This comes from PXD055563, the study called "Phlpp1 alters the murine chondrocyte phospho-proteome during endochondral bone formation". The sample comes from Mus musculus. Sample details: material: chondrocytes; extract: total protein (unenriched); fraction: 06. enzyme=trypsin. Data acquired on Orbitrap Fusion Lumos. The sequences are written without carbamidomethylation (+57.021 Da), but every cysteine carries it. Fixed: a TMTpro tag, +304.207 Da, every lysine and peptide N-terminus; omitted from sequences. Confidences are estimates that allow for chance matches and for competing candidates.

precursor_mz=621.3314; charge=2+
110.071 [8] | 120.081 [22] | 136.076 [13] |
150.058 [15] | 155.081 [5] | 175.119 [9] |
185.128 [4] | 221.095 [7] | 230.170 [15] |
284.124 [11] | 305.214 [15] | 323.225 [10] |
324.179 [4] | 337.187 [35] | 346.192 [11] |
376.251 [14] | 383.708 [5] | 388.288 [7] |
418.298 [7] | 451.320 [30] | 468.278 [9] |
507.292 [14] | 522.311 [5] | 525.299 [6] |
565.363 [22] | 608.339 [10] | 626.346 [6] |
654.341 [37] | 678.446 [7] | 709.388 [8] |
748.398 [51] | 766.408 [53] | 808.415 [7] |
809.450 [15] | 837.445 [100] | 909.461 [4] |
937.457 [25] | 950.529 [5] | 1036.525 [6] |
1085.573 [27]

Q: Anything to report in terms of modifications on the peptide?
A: Modifications to report: none.

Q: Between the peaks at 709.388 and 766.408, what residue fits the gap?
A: The distance between the peaks is 57.020, which fits the residue mass of glycine (G), 57.021.

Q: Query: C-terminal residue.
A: Methionine, i.e. M.

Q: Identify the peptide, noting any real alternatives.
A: AMTTGAIAAM
Confidence: very strong
Alternative assignments: none close

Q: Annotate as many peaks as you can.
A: b6 (837.445) | b5 (766.408) | b5-H2O (748.398) | intact tag (305.214) | y1 (150.058) | a6 (809.450) | b1 (376.251) | b2 (507.292) | b3 (608.339) | b4 (709.388) | y2 (221.095) | b7 (950.529) | internal AI (185.128)

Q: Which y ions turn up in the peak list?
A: y1 and y2.